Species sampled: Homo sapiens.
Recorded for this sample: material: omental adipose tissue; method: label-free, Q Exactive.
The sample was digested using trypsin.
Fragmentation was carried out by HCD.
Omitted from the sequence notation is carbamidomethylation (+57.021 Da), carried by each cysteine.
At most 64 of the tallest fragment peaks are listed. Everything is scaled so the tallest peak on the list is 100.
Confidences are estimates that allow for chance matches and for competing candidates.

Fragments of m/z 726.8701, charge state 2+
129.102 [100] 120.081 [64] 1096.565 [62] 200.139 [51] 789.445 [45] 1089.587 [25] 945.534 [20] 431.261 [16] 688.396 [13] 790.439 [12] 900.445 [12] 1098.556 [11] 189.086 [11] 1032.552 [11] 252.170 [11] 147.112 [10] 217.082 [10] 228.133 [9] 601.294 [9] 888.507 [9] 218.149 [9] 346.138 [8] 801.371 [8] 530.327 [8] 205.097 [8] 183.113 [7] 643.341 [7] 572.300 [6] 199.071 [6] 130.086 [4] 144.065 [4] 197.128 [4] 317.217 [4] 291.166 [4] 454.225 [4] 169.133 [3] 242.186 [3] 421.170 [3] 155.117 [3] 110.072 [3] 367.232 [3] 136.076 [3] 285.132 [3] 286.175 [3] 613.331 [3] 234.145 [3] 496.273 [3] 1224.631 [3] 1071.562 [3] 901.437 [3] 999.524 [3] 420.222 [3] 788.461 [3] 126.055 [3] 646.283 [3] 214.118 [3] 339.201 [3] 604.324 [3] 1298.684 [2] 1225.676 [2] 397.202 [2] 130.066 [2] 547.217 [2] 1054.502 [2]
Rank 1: N[+0.9840]TFGSGVTSAVNVAK 99%
Modified residues: deamidation on N1 | Molecular formula: C62H101N17O23 | Theoretical neutral mass: 1451.7256 Da | Matched intensity: 63% | Bond coverage: 12 of 14 | Protein match: Perilipin-4 (PLIN4, Q96Q06) | Residues: 665-679 | Neutral mass: 1451.726 Da
Fragment assignments:
- 120.08: immonium F
- 129.10: y_1-H2O
- 130.09: y_1-NH3
- 147.11: y_1
- 189.09: a_2
- 199.07: b_2-H2O
- 200.14: y_2-H2O
- 205.10: int FG
- 214.12: int VN
- 217.08: b_2
- 218.15: y_2
- 317.22: y_3
- 346.14: b_3-H2O
- 421.17: b_4
- 431.26: y_4
- 530.33: y_5
- 547.22: b_6-H2O
- 646.28: b_7-H2O
- 688.40: y_7
- 789.45: y_8
- 888.51: y_9
- 945.53: y_10
- 1089.59: y_12
Probable co-eluting peptide: NLKPVVAEFYGSK, charge 2, m/z 726.40; its peaks: b_2 228.13, y_2 234.15, y_3 291.17, y_4 454.23, y_5 601.29, y_7 801.37, y_8 900.45, y_10 1096.57